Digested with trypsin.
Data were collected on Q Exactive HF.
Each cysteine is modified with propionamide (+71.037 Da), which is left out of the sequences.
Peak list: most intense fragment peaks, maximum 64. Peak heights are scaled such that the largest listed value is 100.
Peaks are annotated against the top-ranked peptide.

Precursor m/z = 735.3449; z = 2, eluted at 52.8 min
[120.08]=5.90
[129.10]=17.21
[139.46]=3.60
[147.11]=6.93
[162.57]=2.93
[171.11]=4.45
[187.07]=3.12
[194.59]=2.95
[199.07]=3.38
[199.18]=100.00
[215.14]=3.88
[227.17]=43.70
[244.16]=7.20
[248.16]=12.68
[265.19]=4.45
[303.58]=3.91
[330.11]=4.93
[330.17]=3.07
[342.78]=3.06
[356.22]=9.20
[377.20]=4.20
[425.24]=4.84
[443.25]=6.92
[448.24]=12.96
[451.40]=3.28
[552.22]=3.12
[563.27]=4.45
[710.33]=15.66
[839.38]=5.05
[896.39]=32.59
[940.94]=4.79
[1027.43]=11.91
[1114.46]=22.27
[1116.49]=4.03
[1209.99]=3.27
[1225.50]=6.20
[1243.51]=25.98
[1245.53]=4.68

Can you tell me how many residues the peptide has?
13 residues in total.

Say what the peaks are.
- 147.11: y_1 +K
- 248.16: y_2 +T
- 377.20: y_3 +E
- 448.24: y_4 +A
- 563.27: y_5 +D
- 710.33: y_6 +F
- 839.38: y_7 +E
- 896.39: y_8 +G
- 1027.43: y_9 +M
- 1114.46: y_10 +S
- 1243.51: y_11 +E
- 227.17: b_2 +LI
- 356.22: b_3 +E
- 443.25: b_4 +S
- 129.10: y_1-H2O
- 1225.50: y_11-H2O
- 425.24: b_4-H2O
- 199.18: a_2
- 187.07: internal GE
- 120.08: immonium F

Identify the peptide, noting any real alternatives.
LIESMGEFDAETK (0.99)